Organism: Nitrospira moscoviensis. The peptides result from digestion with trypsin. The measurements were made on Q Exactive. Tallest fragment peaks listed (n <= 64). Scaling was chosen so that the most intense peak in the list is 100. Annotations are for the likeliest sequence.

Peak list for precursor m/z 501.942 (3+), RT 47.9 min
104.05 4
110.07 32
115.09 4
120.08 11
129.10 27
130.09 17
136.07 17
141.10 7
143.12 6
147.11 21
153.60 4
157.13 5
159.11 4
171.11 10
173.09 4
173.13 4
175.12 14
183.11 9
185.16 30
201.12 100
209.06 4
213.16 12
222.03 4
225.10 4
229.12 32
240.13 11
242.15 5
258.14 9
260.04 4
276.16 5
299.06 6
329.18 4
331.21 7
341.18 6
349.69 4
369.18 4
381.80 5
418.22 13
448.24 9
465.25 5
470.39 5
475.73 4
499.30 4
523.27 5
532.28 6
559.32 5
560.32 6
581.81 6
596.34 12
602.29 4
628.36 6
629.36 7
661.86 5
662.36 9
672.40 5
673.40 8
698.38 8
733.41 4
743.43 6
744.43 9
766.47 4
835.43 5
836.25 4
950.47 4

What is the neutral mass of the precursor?
1502.804 Da, calculated as (m/z − 1.00728) × 3.

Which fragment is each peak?
y(1) = 147.11, y(2) = 276.16, y(4) = 448.24, y(6) = 698.38, y(6)++ = 349.69, y(7) = 835.43, y(7)++ = 418.22, y(8) = 950.47, y(8)++ = 475.73, y(9)++ = 532.28, y(10)++ = 581.81, b(2) = 229.12, y(1)-H2O = 129.10, y(1)-NH3 = 130.09, y(2)-H2O = 258.14, y(3)-H2O = 329.18, y(6)-NH3++ = 341.18, y(9)-H2O++ = 523.27, a(2) = 201.12, internal TA = 173.09, internal LV-CO = 185.16, internal LV = 213.16, Imm-H = 110.07

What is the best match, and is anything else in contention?
  DLLVLDHHITAEK, probability 0.99
Another precursor seems to contribute: ASVALLDGVR (2+, m/z 500.79): y(1) = 175.12, y(3) = 331.21, y(5) = 559.32, y(6) = 672.40, y(7) = 743.43